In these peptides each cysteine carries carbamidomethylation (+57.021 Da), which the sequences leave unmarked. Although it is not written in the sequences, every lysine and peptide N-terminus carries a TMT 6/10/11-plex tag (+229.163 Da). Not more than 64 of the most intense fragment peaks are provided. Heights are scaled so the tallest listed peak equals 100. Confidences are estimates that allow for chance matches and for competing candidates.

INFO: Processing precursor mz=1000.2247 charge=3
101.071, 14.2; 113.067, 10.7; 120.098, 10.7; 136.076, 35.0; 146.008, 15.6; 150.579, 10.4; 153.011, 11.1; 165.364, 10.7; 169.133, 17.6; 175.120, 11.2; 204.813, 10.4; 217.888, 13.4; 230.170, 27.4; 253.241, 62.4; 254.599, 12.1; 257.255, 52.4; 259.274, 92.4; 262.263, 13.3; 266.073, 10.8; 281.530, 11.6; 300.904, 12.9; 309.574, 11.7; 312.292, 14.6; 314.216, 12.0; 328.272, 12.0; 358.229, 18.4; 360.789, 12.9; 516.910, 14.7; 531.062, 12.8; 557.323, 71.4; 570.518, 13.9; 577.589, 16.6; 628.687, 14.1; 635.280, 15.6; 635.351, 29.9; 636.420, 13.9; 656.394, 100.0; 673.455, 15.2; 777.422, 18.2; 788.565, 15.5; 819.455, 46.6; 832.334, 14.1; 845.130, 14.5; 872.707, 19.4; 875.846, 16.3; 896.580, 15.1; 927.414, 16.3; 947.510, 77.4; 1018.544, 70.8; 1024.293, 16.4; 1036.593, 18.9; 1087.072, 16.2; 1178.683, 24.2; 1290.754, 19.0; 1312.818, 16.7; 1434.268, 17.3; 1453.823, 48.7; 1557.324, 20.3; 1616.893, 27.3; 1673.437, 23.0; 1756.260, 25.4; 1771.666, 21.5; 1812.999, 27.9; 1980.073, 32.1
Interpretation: GAAGAVYQAPAPVYGKYVAAPVYTR
Confidence: 99%
Modifications: only the fixed ones | Molecular formula: C135[13C]8H218N32[15N]2O36 | Precursor mass error: +1.4 ppm | From protein: Collagen, type IV, alpha (MGAL_10B056450, A0A8B6EZ83) | Protein positions: 264-288 | Species: Mytilus galloprovincialis
Peaks accounted for: 101.07 imm. Q | 136.08 imm. Y | 175.12 y1 | 230.17 intact tag | 358.23 b2 | 557.32 b5 | 635.35 y5 | 656.39 b6 | 777.42 y7 | 819.46 b7 | 947.51 b8 | 1018.54 b9 | 1453.82 y11 | 1616.89 y12 | 1813.00 y14

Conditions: Sample source (organism): Mytilus galloprovincialis. The sample: run type: fraction series; material: gills; mixed conditions: control, solvent control (acetone) and TDCPP 10 µg/L at 7 and 28 days; extract: high pH reversed-phase peptide fraction; fraction: fraction 7. The enzyme used for digestion was trypsin. These spectra were measured on LTQ Orbitrap Elite.